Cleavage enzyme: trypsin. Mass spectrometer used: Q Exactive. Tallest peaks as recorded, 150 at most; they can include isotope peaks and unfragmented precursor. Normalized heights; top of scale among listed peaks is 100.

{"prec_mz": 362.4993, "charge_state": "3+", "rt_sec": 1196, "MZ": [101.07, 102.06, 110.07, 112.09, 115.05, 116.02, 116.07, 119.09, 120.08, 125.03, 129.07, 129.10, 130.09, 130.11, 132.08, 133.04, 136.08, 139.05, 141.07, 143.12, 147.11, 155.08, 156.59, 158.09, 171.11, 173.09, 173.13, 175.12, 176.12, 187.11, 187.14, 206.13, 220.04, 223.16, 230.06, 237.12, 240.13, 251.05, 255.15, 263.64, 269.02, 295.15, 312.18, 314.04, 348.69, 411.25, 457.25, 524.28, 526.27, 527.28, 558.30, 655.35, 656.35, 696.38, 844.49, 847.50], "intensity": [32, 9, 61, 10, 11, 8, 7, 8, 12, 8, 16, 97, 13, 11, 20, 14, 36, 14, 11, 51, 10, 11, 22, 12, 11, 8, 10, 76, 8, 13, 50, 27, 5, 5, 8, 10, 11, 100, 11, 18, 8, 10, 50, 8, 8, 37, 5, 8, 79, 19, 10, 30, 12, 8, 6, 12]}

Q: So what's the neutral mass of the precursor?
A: First m/z − 1.00728, then × 3: 1084.476 Da.

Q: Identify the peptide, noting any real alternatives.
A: NC[Carbamidomethyl]DGIDVHR 0.99

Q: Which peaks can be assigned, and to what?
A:
| m/z | ion |
|---|---|
| 110.07 | Imm-H |
| 112.09 | Imm-R-NH3 |
| 133.04 | Imm-C(cam) |
| 156.59 | y2++ |
| 158.09 | y1-NH3 |
| 175.12 | y1 |
| 176.12 | y1 isotope |
| 206.13 | y3++ |
| 263.64 | y4++ |
| 295.15 | y2-NH3 |
| 312.18 | y2 |
| 348.69 | y6++ |
| 411.25 | y3 |
| 526.27 | y4 |
| 527.28 | y4 isotope |
| 696.38 | y6 |

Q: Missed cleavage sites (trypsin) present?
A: It has none.

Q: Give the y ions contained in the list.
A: y1, y2, y3, y4 and y6.

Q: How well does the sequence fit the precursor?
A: The expected m/z is 362.4979, making the error +3.8 ppm.